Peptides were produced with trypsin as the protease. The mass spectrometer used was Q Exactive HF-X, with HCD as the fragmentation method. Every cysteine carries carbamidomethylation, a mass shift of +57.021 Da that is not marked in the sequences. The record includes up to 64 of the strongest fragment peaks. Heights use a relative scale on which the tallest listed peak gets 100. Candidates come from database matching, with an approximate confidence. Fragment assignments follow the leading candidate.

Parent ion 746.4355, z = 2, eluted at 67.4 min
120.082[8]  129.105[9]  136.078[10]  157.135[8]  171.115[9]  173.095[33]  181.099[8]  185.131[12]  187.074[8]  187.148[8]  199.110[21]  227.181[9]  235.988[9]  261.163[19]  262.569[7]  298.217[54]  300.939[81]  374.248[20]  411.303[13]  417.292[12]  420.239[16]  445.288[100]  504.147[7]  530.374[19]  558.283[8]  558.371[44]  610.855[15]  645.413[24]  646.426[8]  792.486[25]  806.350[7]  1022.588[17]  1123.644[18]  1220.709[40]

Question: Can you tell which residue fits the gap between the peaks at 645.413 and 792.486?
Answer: Peak-to-peak difference 147.073; matches phenylalanine (F), residue mass 147.068.

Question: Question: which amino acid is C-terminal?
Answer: It is arginine (R).

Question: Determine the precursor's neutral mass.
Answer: 1490.856 Da, which is the difference m/z − 1.00728 multiplied by 2.

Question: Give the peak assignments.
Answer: {"y5": 645.413, "y6 +F": 792.486, "y8 +MV": 1022.588, "y9 +T": 1123.644, "y10 +P": 1220.709, "y10++": 610.855, "b2 +TA": 173.095, "internal-FIL": 374.248, "F immonium": 120.082}

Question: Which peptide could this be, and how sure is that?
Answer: TAVPTMVFPFILR (prob. 99%)